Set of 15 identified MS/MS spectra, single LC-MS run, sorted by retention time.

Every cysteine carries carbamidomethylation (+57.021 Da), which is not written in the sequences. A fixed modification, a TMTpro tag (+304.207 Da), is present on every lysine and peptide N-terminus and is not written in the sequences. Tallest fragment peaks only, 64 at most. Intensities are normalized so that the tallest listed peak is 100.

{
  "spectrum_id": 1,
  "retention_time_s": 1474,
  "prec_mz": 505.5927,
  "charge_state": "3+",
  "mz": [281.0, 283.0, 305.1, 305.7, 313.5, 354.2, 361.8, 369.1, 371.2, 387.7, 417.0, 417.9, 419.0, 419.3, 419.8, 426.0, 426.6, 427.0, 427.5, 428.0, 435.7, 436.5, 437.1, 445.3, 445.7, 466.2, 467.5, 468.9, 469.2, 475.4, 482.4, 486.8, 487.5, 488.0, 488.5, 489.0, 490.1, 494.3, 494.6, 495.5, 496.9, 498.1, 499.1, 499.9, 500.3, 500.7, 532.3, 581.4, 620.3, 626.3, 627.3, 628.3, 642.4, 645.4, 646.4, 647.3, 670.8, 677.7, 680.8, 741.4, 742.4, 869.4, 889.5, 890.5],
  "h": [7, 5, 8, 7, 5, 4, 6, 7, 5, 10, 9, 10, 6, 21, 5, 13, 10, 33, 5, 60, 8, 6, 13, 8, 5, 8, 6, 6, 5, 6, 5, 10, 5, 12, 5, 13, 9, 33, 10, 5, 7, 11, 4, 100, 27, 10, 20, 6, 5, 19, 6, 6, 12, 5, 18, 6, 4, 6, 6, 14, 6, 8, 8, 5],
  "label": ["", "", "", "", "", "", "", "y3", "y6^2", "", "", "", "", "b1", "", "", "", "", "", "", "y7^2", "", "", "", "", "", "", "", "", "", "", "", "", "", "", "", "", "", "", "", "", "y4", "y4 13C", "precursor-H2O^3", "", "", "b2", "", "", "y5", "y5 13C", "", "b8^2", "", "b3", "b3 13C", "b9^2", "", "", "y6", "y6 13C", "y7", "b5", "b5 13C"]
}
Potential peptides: {"NLNQDQEHGR": "almost certain"}
Monoisotopic mass: 1513.7558 Da | Matched intensity: 39%

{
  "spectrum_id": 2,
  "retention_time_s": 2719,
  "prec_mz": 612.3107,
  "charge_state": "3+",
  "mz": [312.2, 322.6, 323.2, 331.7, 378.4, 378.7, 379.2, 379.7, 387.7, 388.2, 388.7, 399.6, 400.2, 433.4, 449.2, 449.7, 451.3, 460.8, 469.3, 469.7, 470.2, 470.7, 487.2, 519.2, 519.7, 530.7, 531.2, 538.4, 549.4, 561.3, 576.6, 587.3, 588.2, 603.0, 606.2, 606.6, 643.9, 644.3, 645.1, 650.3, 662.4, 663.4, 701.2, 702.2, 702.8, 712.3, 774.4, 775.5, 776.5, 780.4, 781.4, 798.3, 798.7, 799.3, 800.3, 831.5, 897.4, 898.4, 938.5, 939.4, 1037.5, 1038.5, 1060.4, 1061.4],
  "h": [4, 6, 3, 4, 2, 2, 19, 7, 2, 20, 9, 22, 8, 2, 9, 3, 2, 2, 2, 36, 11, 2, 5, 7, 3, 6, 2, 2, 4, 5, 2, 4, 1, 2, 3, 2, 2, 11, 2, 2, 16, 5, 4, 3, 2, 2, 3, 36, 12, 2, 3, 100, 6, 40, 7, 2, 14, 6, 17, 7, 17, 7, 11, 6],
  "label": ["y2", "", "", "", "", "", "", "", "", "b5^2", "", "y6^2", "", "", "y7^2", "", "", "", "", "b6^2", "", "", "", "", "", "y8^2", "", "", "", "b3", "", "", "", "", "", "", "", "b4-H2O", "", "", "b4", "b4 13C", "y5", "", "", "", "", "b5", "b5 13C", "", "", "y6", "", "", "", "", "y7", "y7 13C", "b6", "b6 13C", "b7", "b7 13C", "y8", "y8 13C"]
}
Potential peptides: {"GAQTLYVPNCDHR": "almost certain"}
Monoisotopic mass: 1833.9117 Da | Matched intensity: 66%

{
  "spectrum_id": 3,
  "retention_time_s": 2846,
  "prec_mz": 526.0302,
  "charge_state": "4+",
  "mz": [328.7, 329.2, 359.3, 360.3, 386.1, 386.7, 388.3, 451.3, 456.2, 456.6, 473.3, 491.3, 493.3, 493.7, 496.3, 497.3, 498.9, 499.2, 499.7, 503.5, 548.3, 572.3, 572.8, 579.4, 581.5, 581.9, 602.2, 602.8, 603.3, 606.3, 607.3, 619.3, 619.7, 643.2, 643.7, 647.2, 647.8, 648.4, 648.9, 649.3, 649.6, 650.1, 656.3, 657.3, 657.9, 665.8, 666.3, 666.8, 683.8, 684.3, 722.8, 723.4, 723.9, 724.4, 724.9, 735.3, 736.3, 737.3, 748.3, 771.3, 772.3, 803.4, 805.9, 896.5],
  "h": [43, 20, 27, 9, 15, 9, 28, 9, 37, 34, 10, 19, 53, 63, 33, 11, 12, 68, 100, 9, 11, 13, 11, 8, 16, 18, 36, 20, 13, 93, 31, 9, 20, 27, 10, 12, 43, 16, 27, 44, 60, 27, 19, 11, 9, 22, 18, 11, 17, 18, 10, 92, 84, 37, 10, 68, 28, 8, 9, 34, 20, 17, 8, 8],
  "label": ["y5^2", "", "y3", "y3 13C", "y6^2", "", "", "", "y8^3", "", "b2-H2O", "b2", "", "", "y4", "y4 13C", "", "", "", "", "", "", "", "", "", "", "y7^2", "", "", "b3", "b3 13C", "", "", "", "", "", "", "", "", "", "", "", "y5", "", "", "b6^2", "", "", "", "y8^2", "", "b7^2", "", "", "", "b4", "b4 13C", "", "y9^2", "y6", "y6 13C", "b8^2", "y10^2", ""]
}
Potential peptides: {"SVDEYKDCHLAR": "almost certain"}
Monoisotopic mass: 2100.0919 Da | Matched intensity: 40%

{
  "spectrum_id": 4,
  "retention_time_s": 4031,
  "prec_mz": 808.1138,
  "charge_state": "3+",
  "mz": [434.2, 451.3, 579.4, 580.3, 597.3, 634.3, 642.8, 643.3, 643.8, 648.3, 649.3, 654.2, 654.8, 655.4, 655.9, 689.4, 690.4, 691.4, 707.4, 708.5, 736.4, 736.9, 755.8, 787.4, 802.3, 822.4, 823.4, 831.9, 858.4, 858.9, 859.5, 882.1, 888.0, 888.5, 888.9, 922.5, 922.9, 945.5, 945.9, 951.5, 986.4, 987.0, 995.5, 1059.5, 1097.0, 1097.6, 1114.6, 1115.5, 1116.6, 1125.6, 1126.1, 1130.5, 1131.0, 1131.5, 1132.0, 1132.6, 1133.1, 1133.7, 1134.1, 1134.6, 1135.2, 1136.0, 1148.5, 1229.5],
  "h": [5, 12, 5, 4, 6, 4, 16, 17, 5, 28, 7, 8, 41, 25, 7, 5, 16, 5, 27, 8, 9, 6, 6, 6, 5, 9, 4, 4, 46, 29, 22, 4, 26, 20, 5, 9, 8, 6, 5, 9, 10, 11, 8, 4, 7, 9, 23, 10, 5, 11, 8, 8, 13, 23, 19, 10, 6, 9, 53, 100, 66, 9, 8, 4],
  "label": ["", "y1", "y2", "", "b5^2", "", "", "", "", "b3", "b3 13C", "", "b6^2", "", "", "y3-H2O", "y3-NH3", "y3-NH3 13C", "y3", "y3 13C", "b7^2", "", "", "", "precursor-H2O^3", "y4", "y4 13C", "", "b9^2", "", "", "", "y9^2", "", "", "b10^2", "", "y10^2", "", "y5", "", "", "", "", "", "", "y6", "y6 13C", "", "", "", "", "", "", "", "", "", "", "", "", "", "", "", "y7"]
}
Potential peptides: {"EVDLKDYEDQQK": "almost certain"}
Monoisotopic mass: 2421.3209 Da | Matched intensity: 35%

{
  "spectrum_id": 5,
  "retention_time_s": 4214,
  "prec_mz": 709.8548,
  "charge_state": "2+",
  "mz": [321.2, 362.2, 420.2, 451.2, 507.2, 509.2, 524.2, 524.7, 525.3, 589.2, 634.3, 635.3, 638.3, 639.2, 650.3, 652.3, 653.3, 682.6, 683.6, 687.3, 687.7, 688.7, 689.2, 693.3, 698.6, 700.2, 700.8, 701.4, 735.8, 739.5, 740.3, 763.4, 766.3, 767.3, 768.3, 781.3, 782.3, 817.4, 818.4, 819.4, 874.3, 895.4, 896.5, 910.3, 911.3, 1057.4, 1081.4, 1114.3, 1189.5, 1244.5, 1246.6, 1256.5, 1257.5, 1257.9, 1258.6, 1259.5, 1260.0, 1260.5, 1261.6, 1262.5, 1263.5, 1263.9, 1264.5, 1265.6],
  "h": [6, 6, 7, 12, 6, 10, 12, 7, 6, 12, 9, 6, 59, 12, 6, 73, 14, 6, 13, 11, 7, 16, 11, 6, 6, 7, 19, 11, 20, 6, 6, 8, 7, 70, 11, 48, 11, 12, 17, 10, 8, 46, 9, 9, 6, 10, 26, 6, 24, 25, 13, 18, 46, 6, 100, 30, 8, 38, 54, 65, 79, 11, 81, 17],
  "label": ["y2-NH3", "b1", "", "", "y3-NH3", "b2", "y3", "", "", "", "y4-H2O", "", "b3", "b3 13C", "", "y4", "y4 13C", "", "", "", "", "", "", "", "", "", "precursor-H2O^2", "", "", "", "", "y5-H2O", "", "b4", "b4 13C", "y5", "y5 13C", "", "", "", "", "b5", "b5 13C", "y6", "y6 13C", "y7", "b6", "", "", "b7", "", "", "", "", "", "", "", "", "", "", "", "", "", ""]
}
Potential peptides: {"GFEEQWYR": "almost certain"}
Monoisotopic mass: 1417.6951 Da | Matched intensity: 38% | Species: Macaca mulatta

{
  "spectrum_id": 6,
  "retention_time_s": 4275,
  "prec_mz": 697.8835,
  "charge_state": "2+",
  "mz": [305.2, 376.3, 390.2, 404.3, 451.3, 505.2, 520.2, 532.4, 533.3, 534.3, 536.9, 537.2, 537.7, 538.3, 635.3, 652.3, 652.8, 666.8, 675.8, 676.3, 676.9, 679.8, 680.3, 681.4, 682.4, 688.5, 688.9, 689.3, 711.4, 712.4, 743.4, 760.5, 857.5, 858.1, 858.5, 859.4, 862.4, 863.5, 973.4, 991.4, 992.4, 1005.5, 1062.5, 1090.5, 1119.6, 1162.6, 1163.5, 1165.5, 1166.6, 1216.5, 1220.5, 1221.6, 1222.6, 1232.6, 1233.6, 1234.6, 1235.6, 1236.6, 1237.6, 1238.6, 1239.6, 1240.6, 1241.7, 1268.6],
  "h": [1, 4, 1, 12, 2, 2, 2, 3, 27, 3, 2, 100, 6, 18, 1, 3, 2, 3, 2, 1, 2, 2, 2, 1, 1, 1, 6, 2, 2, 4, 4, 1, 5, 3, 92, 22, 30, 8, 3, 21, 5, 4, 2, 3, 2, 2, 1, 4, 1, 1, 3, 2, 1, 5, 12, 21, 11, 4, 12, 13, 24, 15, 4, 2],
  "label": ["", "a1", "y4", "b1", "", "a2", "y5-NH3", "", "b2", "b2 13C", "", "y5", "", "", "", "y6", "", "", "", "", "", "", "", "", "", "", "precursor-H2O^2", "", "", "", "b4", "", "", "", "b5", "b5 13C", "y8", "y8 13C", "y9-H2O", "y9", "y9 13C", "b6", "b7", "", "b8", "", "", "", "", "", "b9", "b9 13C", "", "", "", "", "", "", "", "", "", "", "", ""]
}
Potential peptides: {"VEPLDFGGTR": "almost certain"}
Monoisotopic mass: 1393.7526 Da | Matched intensity: 64%

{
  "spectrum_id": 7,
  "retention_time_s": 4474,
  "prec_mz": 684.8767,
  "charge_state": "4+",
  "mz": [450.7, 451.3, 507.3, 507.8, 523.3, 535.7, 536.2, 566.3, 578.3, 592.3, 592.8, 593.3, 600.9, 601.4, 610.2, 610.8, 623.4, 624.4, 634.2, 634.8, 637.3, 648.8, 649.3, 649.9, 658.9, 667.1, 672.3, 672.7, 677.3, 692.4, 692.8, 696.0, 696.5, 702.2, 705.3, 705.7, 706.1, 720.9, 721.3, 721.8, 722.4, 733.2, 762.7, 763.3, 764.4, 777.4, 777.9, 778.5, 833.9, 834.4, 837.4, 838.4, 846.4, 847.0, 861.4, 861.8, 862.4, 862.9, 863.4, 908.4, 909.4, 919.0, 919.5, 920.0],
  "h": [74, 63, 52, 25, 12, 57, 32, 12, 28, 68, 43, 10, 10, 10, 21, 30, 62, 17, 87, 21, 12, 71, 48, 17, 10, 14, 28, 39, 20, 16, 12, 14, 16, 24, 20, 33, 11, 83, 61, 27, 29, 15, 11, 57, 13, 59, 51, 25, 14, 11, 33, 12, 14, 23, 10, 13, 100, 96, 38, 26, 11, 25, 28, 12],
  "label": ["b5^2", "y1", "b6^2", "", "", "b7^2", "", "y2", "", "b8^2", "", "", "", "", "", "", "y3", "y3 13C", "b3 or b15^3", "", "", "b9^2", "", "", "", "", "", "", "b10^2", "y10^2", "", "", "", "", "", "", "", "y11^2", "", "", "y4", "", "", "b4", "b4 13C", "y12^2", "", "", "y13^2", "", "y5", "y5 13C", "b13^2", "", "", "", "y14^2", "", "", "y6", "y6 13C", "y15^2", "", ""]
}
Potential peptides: {"AEEEHLGILGPQLHADVGDK": "almost certain"}
Monoisotopic mass: 2735.4739 Da | Matched intensity: 53%

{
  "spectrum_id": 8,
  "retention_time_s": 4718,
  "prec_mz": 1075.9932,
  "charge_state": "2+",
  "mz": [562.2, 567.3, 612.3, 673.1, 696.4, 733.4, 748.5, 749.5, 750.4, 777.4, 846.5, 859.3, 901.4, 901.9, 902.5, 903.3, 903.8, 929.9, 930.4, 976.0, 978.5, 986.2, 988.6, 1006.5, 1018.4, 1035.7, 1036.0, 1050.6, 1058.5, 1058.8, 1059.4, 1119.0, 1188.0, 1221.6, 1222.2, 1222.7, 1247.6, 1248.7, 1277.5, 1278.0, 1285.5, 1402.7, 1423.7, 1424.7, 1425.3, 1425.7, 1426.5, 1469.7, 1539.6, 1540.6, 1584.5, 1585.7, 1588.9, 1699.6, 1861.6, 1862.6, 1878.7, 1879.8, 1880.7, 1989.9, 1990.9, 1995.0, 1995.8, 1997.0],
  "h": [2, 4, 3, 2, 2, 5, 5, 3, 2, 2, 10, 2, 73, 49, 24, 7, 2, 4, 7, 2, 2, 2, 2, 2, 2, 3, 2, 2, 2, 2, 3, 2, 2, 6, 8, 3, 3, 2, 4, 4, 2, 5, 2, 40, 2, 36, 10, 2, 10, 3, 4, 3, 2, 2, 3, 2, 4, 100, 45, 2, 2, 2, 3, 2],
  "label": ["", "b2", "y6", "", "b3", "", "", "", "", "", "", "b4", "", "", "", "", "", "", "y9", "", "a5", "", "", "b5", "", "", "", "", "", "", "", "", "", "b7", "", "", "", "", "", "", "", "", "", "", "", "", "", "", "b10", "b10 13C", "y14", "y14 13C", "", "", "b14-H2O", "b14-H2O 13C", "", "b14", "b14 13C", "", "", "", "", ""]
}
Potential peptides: {"FDEYFSQSCAPGADPR": "almost certain"}
Monoisotopic mass: 2149.9700 Da | Matched intensity: 36%

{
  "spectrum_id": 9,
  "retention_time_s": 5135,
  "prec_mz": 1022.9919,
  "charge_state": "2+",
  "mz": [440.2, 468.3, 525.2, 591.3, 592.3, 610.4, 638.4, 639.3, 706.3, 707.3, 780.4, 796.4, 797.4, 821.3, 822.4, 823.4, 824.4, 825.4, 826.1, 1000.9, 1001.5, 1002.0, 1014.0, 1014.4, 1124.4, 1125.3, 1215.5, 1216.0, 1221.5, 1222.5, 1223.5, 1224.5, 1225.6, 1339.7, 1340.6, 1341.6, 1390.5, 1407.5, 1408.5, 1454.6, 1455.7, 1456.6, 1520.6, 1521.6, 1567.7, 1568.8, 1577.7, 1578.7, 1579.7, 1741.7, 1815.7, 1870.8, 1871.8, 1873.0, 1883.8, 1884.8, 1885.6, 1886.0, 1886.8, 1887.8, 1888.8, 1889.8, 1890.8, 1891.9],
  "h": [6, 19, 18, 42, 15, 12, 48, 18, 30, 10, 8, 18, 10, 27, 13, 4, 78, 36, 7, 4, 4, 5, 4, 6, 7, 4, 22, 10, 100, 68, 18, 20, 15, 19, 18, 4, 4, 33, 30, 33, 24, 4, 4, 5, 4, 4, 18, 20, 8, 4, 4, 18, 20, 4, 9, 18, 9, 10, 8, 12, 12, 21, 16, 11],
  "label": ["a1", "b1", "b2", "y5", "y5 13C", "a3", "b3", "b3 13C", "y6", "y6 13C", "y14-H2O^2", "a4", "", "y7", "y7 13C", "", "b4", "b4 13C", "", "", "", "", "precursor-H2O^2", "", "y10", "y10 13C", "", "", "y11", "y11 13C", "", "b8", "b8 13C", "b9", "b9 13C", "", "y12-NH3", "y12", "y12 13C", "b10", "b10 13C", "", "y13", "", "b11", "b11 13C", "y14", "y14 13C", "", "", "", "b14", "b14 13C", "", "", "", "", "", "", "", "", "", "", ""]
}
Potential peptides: {"YGLWPSTDDDISTDR": "almost certain"}
Monoisotopic mass: 2043.9710 Da | Matched intensity: 78% | Species: Macaca mulatta

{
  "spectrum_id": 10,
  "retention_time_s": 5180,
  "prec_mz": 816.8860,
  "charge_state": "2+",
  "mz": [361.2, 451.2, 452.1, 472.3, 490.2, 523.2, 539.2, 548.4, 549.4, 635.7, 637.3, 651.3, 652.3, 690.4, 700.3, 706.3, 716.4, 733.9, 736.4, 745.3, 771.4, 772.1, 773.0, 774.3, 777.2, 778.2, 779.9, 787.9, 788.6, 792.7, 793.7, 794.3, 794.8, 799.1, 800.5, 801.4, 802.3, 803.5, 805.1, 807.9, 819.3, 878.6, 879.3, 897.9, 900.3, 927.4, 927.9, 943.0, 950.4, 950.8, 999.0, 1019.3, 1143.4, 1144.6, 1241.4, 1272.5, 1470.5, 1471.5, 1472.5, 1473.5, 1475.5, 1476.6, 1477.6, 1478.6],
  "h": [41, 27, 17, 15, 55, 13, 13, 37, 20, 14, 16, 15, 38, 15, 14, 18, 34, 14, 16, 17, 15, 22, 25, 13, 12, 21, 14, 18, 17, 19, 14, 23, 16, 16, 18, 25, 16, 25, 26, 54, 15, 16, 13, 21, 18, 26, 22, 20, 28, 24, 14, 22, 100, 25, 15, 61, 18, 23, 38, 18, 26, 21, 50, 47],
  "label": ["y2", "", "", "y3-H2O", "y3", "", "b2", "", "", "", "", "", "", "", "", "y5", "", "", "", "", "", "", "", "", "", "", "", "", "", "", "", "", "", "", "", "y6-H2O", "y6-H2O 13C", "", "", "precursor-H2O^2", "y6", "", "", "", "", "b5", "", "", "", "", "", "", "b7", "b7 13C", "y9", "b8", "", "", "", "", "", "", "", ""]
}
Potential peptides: {"SFCDLTDEWR": "almost certain"}
Monoisotopic mass: 1631.7574 Da | Matched intensity: 31%

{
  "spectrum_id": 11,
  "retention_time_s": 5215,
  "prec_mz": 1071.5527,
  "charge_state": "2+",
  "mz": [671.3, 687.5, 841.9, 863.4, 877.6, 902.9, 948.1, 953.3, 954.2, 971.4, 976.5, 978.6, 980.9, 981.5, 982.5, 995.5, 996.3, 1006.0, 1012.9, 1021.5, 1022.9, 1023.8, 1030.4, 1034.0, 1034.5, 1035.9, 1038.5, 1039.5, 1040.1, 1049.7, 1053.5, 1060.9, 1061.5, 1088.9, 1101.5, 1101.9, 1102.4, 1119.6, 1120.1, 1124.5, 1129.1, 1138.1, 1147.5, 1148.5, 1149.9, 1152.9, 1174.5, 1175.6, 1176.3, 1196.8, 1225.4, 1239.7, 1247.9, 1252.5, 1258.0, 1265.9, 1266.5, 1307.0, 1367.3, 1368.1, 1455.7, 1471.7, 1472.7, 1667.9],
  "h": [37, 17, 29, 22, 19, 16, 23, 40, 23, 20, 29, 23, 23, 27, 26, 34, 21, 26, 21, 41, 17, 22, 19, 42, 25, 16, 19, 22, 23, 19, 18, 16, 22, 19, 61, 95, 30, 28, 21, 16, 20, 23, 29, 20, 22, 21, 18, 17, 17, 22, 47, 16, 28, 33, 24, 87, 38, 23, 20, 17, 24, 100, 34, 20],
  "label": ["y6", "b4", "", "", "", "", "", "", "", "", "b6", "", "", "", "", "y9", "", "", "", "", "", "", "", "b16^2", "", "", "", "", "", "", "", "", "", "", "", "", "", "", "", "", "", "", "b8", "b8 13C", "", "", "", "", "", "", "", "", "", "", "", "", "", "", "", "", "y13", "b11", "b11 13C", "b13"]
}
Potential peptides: {"VVIACEGNPQVPVHFDG": "highly likely"}
Monoisotopic mass: 2141.0900 Da | Matched intensity: 22%

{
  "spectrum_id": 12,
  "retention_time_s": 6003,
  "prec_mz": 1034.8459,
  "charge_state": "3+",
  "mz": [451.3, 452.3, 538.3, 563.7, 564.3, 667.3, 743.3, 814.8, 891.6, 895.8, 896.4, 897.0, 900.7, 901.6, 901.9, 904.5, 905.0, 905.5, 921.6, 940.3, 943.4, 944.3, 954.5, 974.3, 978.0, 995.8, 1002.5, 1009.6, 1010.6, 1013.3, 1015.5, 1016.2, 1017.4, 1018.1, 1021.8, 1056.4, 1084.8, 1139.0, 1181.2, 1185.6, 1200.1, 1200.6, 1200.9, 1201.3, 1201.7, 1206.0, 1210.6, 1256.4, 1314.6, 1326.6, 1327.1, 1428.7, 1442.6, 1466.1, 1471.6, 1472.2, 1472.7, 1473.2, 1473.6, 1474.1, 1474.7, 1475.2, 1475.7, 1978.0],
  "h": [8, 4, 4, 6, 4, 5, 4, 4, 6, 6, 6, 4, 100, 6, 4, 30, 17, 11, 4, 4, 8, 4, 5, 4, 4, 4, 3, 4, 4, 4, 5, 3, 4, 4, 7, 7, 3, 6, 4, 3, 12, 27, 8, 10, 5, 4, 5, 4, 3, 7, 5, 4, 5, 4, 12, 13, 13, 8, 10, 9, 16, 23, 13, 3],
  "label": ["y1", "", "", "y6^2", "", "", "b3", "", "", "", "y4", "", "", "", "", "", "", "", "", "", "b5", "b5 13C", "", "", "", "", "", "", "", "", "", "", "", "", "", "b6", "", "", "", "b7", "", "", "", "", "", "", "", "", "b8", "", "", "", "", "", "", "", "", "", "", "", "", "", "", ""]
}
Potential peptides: {"FYQAELEELSFAEDTEECRK": "highly likely"}
Monoisotopic mass: 3101.5149 Da | Matched intensity: 9%

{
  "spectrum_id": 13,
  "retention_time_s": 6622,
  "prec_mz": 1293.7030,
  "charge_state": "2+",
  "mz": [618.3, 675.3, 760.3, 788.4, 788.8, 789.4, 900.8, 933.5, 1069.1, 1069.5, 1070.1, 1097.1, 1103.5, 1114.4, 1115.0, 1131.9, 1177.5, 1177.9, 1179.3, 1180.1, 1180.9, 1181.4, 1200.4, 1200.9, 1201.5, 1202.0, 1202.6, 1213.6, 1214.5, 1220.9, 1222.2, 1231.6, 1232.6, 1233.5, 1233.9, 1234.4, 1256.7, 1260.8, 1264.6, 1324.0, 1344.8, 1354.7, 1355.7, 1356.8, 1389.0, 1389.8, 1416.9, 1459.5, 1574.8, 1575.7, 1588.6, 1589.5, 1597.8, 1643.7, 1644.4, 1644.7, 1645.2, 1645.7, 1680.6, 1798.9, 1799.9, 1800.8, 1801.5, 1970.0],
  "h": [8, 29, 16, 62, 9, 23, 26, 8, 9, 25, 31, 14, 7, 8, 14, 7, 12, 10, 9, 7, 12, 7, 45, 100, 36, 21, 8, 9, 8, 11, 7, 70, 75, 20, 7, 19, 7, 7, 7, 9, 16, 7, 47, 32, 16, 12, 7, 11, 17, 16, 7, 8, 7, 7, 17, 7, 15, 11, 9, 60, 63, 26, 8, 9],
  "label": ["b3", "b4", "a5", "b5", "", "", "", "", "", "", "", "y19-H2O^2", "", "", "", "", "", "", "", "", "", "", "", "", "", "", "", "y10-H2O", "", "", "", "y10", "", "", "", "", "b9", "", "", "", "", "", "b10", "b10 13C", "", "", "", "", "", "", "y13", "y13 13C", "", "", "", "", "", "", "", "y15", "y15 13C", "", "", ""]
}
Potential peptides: {"AELGIPLEEVPPEEINYLTR": "highly likely"}
Monoisotopic mass: 2585.3913 Da | Matched intensity: 34%

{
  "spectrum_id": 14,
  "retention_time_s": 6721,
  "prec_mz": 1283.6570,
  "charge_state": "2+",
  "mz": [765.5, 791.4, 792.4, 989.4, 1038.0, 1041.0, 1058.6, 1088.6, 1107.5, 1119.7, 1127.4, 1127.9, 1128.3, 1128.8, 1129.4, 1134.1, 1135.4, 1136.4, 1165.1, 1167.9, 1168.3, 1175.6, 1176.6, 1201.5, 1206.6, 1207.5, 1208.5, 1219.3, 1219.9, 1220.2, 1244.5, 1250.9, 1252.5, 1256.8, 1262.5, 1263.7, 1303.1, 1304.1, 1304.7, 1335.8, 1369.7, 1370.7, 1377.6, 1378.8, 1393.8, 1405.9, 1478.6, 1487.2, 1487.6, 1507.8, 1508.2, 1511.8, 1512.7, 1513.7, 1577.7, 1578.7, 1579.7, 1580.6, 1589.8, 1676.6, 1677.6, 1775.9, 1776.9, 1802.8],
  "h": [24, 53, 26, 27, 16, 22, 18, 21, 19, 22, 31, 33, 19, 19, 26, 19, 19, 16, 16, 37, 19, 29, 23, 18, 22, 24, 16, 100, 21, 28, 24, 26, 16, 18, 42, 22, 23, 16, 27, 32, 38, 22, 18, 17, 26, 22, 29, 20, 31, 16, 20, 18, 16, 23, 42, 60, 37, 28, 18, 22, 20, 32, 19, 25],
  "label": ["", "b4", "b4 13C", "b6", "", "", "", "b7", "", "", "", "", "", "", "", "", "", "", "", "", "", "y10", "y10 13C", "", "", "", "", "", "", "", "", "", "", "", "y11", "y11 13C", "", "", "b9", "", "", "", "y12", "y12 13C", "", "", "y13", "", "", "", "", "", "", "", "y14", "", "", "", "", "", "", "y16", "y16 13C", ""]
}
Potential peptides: {"IEEDVVVTDSGMELLTCVPR": "highly likely"}
Monoisotopic mass: 2565.2991 Da | Matched intensity: 26%

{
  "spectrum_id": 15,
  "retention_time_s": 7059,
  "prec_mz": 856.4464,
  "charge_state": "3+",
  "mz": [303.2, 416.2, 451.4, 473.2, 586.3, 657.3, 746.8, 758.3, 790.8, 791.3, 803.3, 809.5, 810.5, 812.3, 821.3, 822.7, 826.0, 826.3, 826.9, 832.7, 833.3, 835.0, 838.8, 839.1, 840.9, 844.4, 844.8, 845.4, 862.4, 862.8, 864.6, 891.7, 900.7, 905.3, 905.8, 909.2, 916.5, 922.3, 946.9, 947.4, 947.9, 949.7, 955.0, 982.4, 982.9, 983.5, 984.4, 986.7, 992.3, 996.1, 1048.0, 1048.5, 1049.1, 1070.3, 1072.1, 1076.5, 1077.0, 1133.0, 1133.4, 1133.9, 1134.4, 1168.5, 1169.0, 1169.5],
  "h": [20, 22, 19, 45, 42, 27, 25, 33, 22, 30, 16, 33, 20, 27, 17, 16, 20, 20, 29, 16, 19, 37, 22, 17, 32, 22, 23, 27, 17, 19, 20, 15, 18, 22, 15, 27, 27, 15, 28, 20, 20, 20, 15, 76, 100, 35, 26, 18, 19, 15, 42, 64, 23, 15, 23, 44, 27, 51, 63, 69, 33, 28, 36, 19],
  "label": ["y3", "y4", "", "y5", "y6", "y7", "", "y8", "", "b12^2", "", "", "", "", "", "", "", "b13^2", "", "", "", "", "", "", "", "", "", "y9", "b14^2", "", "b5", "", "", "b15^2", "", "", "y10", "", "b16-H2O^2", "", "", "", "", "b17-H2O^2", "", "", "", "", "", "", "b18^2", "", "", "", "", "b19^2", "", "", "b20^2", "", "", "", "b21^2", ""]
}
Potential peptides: {"AFLEVNEEGSEAAASTAIGIAGR": "highly likely"}
Monoisotopic mass: 2566.3200 Da | Matched intensity: 35% | Species: Macaca mulatta

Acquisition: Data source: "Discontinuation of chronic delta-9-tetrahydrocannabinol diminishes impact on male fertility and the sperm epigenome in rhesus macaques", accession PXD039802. The sample comes from Macaca mulatta. Experimental condition: run type: fraction series; material: seminal fluid; mixed conditions: pre-THC, moderate THC, heavy THC and post-discontinuation samples plus pooled reference. Digestion of the proteins employed trypsin. Instrument = Orbitrap Fusion. Fragments were measured at unit resolution, so match them within 0.5 m/z.